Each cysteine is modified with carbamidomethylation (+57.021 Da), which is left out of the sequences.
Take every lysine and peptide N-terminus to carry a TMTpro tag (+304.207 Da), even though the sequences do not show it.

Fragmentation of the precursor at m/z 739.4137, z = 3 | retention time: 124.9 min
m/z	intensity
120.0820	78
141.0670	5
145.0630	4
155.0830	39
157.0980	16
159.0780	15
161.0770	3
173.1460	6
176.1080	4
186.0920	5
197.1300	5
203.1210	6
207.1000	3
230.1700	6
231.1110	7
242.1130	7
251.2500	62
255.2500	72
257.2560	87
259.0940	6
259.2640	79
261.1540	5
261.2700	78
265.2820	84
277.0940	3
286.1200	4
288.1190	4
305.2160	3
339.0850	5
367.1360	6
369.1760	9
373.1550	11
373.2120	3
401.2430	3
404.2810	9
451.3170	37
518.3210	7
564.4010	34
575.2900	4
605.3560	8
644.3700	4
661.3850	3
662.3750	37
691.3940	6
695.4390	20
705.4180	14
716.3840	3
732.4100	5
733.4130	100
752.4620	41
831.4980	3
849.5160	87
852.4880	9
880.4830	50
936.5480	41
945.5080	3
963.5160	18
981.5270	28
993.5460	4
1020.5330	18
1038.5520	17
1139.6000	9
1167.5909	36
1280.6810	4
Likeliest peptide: VNSGAFTGEISPGMIK
Posterior probability: 99%
Chemical formula: C86[13C]14H164N20[15N]4O29S; Calculated mass: 2215.2168 Da; Precursor mass error: +1.1 ppm; Explained intensity: 53%; Bonds covered: 15 of 15; Precursor neutral mass: 2215.219 Da; Stretches of unproven order: none
Peak identities:
* 120.0820 = immonium F
* 242.1130 = internal SPG
* 286.1200 = internal PGM
* 288.1190 = internal TGE
* 373.1550 = internal SPGM
* 404.2810 = b1
* 451.3170 = y1
* 518.3210 = b2
* 564.4010 = y2
* 605.3560 = b3
* 644.3700 = b4-H2O
* 662.3750 = b4
* 695.4390 = y3
* 705.4180 = a5
* 716.3840 = b5-NH3
* 733.4130 = b5
* 752.4620 = y4
* 849.5160 = y5
* 852.4880 = a6
* 880.4830 = b6
* 936.5480 = y6
* 963.5160 = b7-H2O
* 981.5270 = b7
* 1020.5330 = b8-H2O
* 1038.5520 = b8
* 1139.6000 = a9
* 1167.5909 = b9
* 1280.6810 = b10

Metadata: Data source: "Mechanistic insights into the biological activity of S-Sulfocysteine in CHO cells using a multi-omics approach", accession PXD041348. Source species: Cricetulus griseus. Conditions of this sample: run type: fraction series; strain: CHO-K1 GS; material: cells; extract: tryptic peptides, high pH reversed-phase fraction; fraction: fraction 3. Digest: trypsin. Source instrument: timsTOF Pro.